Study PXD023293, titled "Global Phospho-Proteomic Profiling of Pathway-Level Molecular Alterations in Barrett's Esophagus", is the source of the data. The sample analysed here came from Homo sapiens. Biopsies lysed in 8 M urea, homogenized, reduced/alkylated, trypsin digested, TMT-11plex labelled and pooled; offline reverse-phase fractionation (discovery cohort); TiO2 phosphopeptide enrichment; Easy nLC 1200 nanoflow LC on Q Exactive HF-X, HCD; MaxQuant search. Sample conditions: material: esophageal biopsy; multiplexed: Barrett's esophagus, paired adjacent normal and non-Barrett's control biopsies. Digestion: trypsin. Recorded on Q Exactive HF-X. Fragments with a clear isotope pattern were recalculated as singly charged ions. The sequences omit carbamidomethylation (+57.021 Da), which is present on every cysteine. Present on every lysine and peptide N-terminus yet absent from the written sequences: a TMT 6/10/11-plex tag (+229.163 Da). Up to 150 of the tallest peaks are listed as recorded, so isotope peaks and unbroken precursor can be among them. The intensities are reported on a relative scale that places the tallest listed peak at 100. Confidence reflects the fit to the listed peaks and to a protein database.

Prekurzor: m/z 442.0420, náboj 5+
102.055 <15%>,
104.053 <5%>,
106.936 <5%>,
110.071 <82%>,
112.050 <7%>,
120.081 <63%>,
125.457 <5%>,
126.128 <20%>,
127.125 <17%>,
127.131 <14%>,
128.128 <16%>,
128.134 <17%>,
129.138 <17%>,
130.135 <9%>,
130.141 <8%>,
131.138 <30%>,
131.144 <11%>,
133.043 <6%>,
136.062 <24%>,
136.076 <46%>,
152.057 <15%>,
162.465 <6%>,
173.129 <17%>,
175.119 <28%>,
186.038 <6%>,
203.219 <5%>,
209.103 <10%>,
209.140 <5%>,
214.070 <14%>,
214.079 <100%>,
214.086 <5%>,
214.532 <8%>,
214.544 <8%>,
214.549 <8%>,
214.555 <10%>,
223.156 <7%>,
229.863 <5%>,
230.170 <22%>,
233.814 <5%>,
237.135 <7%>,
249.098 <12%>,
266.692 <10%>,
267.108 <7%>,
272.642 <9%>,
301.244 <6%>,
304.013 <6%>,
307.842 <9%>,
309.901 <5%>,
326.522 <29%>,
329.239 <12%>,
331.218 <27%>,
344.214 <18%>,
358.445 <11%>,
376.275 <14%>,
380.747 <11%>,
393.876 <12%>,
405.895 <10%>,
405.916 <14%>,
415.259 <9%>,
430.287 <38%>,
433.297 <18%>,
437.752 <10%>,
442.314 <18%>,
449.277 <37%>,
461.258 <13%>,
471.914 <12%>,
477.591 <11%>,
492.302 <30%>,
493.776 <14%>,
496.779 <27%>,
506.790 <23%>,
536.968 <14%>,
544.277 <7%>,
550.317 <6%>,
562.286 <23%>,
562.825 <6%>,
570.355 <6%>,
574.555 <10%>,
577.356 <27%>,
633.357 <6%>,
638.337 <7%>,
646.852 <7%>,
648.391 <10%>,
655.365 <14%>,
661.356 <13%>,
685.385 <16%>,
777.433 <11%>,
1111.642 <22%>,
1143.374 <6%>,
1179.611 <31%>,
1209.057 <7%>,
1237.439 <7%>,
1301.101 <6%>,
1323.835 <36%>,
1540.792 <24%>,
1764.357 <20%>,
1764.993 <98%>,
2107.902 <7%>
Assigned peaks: 175.119 -> y1, 326.522 -> y5(3+), 1179.611 -> y7, 393.876 -> y7(3+), 646.852 -> y8(2+), 331.218 -> b1, 430.287 -> b2, 577.356 -> b3, 648.391 -> b4, 777.433 -> b5, 638.337 -> y8-17(2+), 1540.792 -> y10-18, 102.055 -> imm. E, 110.071 -> imm. H, 120.081 -> imm. F, 133.043 -> imm. C(cam), 230.170 -> tag ion, 126.128 -> reporter, 127.125 -> reporter, 127.131 -> reporter, 128.128 -> reporter, 128.134 -> reporter, 129.138 -> reporter, 130.135 -> reporter, 130.141 -> reporter, 131.138 -> reporter, 131.144 -> reporter
Best hit: TVFAEHISDECKRR
Reliability: confident
Formula: C89[13C]8H158N26[15N]2O28S; Theoretical neutral mass: 2205.1730 Da; Error: +0.3 ppm; Intensity explained: 37%; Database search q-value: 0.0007; Order taken from the database: S8-D9, E10-R13